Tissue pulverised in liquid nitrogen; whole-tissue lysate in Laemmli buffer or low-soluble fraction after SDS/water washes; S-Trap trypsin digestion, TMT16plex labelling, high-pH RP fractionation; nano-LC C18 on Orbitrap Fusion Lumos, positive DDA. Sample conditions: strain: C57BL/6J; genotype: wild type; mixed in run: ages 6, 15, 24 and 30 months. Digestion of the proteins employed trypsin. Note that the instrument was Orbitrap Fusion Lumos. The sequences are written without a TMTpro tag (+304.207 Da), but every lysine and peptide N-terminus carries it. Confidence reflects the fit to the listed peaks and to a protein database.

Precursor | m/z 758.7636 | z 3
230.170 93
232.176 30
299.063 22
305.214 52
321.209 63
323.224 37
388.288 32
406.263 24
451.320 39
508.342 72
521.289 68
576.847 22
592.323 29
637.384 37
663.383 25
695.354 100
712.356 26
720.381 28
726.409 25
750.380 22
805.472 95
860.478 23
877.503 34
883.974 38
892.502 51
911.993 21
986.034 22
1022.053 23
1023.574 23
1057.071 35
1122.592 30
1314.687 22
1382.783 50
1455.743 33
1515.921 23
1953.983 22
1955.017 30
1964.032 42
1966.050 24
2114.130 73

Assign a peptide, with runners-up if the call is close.
TDAQKTESPAEGK, secure

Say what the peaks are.
- 305.214: tag ion
- 406.263: b1
- 451.320: y1
- 508.342: y2
- 521.289: b2
- 576.847: b5++
- 592.323: b3
- 637.384: y3
- 720.381: b4
- 726.409: b8-H2O++
- 805.472: y5
- 877.503: y11++
- 883.974: b11++
- 892.502: y6
- 1122.592: y8
- 1382.783: b7

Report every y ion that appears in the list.
y1, y2, y3, y5, y6, y8 and y11.

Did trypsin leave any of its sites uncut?
1, located after K5.

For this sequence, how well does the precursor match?
The calculated m/z is 758.7634, so the error is +0.2 ppm.